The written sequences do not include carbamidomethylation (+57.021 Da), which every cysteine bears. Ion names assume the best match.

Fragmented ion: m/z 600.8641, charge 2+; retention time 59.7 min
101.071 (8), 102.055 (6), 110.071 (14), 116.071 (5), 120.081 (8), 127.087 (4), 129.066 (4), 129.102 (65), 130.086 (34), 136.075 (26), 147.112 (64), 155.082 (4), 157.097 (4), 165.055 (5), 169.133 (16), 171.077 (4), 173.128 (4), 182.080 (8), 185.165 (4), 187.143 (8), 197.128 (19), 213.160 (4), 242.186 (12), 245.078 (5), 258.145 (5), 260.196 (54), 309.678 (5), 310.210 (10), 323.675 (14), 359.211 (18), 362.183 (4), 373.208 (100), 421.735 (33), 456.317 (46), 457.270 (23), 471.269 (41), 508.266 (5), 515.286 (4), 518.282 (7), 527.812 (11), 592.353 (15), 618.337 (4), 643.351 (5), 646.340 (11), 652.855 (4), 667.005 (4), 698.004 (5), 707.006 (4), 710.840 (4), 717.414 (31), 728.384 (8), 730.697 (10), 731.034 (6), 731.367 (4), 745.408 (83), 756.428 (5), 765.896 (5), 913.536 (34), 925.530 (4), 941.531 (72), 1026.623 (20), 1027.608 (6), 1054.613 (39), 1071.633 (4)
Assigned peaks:
y1	147.11
y2	260.20
y4	456.32
b3	362.18
b4	518.28
b5	646.34
b5++	323.68
b6	745.41
b6++	373.21
b7++	421.74
b8	941.53
b8++	471.27
b9	1054.61
b9++	527.81
y1-H2O	129.10
y1-NH3	130.09
y2-H2O	242.19
b6-NH3	728.38
a2	197.13
a6	717.41
a8	913.54
a9	1026.62
p-NH3++	592.35
VL-CO internal	185.17
VL internal	213.16
PVL internal	310.21
immonium Q	101.07
immonium H	110.07
Putative peptide: [Gln->pyro-Glu]-QIHRQVPVLK (prob. 0.99)
Chemical formula: C55H93N17O13
Calculated monoisotopic mass: 1199.7139 Da
Precursor mass error: -0.2 ppm
Explained intensity: 78%
Bond coverage: 7 of 9
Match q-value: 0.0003
Species: Homo sapiens
Residues whose order the peaks leave open: Q1-H3

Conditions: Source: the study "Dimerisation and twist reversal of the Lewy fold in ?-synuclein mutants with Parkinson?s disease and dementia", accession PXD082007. Taxon: Homo sapiens. Conditions of this sample: material: brain; extract: sarkosyl-insoluble fraction; method: label-free LC-MS/MS, Q Exactive Plus. The protease here was trypsin. The experiment used HCD for fragmentation.